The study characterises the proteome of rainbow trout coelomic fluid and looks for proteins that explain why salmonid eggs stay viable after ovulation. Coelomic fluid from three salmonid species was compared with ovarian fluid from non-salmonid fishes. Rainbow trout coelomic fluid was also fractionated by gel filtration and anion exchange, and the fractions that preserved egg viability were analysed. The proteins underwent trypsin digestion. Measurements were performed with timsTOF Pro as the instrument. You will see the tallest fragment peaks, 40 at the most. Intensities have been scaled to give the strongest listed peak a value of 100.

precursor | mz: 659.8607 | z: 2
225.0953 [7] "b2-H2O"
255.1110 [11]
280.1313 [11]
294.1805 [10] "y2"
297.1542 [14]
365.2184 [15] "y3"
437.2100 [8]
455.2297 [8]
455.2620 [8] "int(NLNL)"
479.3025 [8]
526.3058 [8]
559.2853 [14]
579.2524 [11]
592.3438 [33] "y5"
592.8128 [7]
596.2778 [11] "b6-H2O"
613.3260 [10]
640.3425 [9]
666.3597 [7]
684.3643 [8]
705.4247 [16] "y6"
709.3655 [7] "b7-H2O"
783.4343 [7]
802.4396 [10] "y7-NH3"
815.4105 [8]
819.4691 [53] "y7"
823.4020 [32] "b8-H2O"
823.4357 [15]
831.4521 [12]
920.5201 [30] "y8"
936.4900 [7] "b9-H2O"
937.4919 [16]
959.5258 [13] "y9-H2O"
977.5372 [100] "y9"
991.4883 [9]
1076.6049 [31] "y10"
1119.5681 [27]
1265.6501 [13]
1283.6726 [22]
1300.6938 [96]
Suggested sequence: QNVGTNLNLAFK - firm
PTMs: none
Molecular formula: C58H95N17O18
Share of listed intensity explained: 52%
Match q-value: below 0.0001
Precursor neutral mass: 1317.707 Da
Order taken from the database: Q1-N2, N8-L9, F11-K12